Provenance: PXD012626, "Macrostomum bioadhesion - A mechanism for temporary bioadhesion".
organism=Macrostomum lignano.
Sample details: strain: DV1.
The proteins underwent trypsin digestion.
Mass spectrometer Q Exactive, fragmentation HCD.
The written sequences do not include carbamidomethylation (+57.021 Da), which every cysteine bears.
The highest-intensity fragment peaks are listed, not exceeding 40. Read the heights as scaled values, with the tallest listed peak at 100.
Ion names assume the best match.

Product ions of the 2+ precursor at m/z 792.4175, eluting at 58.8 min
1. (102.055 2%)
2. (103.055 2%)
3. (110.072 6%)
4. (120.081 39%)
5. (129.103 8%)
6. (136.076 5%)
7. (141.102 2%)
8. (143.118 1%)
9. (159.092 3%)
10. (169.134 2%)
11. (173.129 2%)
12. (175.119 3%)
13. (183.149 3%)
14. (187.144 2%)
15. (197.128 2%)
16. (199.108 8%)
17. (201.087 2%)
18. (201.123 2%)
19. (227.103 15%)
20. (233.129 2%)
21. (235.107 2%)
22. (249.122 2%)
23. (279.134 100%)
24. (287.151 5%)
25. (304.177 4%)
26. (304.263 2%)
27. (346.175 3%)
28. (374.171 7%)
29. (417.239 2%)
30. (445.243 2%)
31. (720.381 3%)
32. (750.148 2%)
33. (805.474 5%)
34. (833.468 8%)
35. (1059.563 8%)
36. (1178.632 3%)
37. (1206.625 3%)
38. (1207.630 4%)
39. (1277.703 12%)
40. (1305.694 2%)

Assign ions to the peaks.
y2 279.13
b2 304.18
b6 720.38
b7 833.47
b7 2+ 417.24
b9 1059.56
b10 1206.63
b11 1305.69
b2-NH3 287.15
a7 805.47
a10 1178.63
a11 1277.70
internal VP-CO 169.13
internal VP 197.13
internal PE-CO 199.11
internal PE 227.10
internal TF 249.12
internal PEF 374.17
immonium E 102.06
immonium F 120.08
immonium Y 136.08
b10 isotope 1207.63

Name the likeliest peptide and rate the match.
#1 FRPATFLPEFVPY, probability 99%

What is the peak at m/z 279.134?
Ion y2 is the peak at m/z 279.134: the last 2 residues (PY), charge 1+.

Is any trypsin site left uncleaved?
No missed cleavages.

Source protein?
Leucine-rich repeat protein (A0A1I8HRG4), residues 294 to 306 (not unique: other genes encoding it, 3).

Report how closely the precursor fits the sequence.
The m/z calculates to 792.4165, so the error is +1.3 ppm.